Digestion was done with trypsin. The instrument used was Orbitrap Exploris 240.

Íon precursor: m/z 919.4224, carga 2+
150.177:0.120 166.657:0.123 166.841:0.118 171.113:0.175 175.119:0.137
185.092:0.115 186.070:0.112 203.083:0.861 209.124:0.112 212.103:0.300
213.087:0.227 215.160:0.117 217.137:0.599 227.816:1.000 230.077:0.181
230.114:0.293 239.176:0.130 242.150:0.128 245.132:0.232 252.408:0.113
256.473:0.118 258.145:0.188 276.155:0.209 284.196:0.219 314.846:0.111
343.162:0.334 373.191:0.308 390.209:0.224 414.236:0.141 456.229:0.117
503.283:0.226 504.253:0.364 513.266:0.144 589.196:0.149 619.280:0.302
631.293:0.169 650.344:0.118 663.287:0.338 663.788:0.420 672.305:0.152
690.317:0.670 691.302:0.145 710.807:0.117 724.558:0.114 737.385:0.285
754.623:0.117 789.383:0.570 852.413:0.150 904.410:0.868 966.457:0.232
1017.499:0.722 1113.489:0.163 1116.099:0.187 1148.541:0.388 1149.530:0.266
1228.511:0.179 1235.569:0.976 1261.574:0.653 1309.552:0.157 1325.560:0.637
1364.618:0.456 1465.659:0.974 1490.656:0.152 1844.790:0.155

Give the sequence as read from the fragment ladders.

Converting the precursor at m/z 919.4224 (2+) to neutral mass gives 1836.830 Da.

y series (read from the C-terminus; start 19.018, water plus a proton):
y1 175.119: +156.101 = R
y 390.209: +215.090 = a gap, perhaps N + T, or Q + S
y 504.253: +114.044 = N
y 619.280: +115.027 = D
y 789.383: +170.103 = a gap, perhaps A + V, or G + L/I
y 904.410: +115.027 = D
y 1017.499: +113.089 = L/I
y 1235.569: +218.070 = a gap, perhaps A + M(+15.99), or M + S
y 1364.618: +129.049 = E
y 1465.659: +101.041 = T
Taking the last y ion from MH+ leaves 372.18 = maybe W + W

We read the b series from the N-terminus, starting from a proton (1.007):
b2 245.132: +244.125 = a gap, perhaps F + P, or L/I + M
b3 373.191: +128.059 = Q
b 690.317: +317.126 = a gap, perhaps M + W
b 1148.541: +458.224 = a gap, left open

Joining the ladders at b 690.317 and y 1235.569: 87.04 = S
Joining the ladders at b 690.317 and y 1017.499: 131.03 = M
Joining the ladders at b 1148.541 and y 789.383: 99.08 = V
Joining the ladders at b 1148.541 and y 619.280: 71.02 = A

Together the steps give (244.125 Da)QTESMLDVADN(215.090 Da)R, with each open stretch written as its mass. Any L could be I.

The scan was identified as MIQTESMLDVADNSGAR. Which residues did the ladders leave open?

244.125 Da is MI, whose residues add up to 244.125.
215.090 Da is SGA, whose residues add up to 215.091.
The whole peptide comes to 1836.835 Da, against 1836.830 measured.

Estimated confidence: confident, 99%
Fragment assignments: 171.113 -> int(VA); 175.119 -> y1; 212.103 -> int(QT-H2O); 217.137 -> a2; 230.077 -> int(DN); 230.114 -> int(QT); 242.150 -> int(IQ); 245.132 -> b2; 373.191 -> b3; 390.209 -> y4; 456.229 -> b4-H2O; 504.253 -> y5; 619.280 -> y6; 672.305 -> b6-H2O; 690.317 -> b6; 789.383 -> y8; 904.410 -> y9; 1017.499 -> y10; 1148.541 -> b10; 1235.569 -> y12; 1364.618 -> y13; 1465.659 -> y14